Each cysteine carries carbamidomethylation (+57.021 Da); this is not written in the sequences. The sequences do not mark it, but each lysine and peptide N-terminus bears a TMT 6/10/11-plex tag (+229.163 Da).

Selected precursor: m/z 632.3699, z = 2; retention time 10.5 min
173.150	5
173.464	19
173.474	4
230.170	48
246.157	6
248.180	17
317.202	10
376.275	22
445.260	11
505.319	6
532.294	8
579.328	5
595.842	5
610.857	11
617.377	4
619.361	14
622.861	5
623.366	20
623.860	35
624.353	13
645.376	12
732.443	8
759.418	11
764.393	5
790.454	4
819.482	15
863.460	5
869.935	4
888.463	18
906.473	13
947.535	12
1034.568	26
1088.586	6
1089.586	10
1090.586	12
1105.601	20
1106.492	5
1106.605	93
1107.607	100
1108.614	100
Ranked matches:
1) SQSLNEK (0.99)
PTMs: only the fixed ones
Elemental formula: C48[13C]8H96N12[15N]2O18
Error: +1.3 ppm
Intensity explained: 33%
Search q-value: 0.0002
Source protein: Protein CASP (CTHT_0067910, G0SGX5)
Position in protein: 442-448
Organism: Chaetomium thermophilum
Order not shown by the fragments: none
Fragment annotation:
- 230.170: cleaved tag
- 317.202: b1
- 376.275: y1
- 445.260: b2
- 505.319: y2
- 532.294: b3
- 619.361: y3
- 623.366: precursor-H2O^2
- 623.860: precursor-NH3^2
- 645.376: b4
- 732.443: y4
- 759.418: b5
- 819.482: y5
- 888.463: b6
- 947.535: y6

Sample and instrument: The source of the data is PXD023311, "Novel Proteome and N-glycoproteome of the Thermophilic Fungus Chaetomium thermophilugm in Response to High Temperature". The sample material stems from Thermochaetoides thermophila. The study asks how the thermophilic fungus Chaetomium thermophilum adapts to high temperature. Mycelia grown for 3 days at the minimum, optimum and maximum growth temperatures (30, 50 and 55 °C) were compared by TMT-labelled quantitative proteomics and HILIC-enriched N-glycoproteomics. Conditions of this sample: strain: CGMCC 3.17990; material: mycelium; medium: CCM medium; time: 3 days growth; temperature: 30, 50 and 55 °C mixed in one TMT set; fraction: 15. The protease used was trypsin. MS/MS on Q Exactive Plus, fragmentation by HCD.